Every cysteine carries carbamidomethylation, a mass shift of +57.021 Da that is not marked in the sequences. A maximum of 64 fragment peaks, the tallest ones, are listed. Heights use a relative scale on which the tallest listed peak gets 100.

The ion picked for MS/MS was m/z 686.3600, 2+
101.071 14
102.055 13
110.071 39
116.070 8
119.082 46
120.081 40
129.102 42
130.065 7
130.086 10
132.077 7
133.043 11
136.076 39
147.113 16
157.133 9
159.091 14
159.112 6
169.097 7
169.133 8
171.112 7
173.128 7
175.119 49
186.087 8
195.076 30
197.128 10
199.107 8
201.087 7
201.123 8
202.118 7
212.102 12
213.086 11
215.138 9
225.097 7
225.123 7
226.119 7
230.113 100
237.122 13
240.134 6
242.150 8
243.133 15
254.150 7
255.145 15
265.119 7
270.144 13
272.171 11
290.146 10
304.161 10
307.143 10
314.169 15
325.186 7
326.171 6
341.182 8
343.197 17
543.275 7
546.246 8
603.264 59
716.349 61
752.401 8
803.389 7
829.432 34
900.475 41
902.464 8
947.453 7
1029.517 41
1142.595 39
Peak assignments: 101.071 Imm-Q | 102.055 Imm-E | 133.043 Imm-C(cam) | 171.112 int. LG | 175.119 y1 | 201.087 int. EA | 202.118 a2 | 212.102 b2-H2O | 213.086 b2-NH3 | 215.138 int. LE-CO | 225.123 int. LE-H2O | 230.113 b2 | 242.150 int. QL | 243.133 int. LE | 255.145 y2-NH3 | 272.171 y2 | 314.169 int. LEA | 325.186 b3-H2O | 326.171 b3-NH3 | 343.197 b3 | 543.275 b5 | 546.246 y4 | 603.264 y5 | 716.349 y6 | 829.432 y7 | 900.475 y8 | 1029.517 y9 | 1142.595 y10
Candidate sequences:
#1 TQLEAILGNCPR 90%
Modifications: only the fixed ones | Theoretical neutral mass: 1370.6976 Da | From protein: Protein phosphatase 1 regulatory subunit 14D (PPP1R14D, Q9NXH3) | Residues: 110-121 | Organism: Homo sapiens | Order not shown by the fragments: T1-Q2, N9-C10

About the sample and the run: The origin of the sample is Homo sapiens. Conditions of this sample: material: colon mucosa biopsy (sigmoid); clinical group: ulcerative colitis (non-inflamed tissue); method: nanoLC C18, Q Exactive Plus, positive DDA, label-free. Cleaved with trypsin. Fragmentation method: HCD.